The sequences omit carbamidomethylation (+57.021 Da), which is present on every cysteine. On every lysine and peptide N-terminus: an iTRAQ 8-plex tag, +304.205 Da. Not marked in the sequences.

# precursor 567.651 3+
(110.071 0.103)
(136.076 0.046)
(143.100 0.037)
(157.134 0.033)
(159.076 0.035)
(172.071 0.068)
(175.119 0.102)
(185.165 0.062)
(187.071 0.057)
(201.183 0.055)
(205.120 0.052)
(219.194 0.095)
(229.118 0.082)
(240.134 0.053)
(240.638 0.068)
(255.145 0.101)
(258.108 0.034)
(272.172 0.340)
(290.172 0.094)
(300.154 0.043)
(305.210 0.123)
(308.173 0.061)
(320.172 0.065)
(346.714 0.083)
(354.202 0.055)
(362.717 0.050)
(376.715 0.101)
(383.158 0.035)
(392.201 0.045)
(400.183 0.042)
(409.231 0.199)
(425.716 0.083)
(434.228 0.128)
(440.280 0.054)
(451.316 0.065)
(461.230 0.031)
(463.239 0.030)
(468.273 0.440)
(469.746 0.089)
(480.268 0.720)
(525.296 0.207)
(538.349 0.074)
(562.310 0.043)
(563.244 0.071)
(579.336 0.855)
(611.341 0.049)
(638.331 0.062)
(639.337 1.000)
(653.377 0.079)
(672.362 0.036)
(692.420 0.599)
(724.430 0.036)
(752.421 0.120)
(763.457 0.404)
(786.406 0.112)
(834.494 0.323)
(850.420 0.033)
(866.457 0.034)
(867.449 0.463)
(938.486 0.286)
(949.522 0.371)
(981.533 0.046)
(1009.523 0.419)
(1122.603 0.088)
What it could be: {"YGNIDAALVAHPR": "secure, 99%"}
Molecular formula: C69[13C]7H121N22[15N]O21
Backbone bonds with an ion: 12 of 12
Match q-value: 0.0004
Taxon: Phaeodactylum tricornutum
Peaks accounted for:
ion	m/z
y_1	175.119
y_2	272.172
y_3	409.231
y_3++	205.120
y_4	480.268
y_4++	240.638
y_5	579.336
y_5++	290.172
y_6	692.420
y_6++	346.714
y_7	763.457
y_8	834.494
y_9	949.522
b_1	468.273
b_2	525.296
b_3	639.337
b_4	752.421
b_5	867.449
b_6	938.486
b_7	1009.523
b_8	1122.603
y_2-NH3	255.145
y_3-NH3	392.201
y_4-NH3	463.239
y_5-NH3	562.310
b_5-NH3	850.420
a_1	440.280
a_3	611.341
a_4	724.430
a_7	981.533
int. DA-CO	159.076
int. GN	172.071
int. DA	187.071
int. ID	229.118
int. DAA	258.108
int. IDA	300.154
int. VAH	308.173
int. GNID	400.183
Imm-H	110.071
Imm-Y	136.076
tag ion	305.210

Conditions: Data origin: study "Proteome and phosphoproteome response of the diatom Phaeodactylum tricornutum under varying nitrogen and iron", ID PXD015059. Origin (species): Phaeodactylum tricornutum. Conditions of this sample: material: cells. The peptides result from digestion with trypsin. Mass spectrometer: LTQ Orbitrap Velos.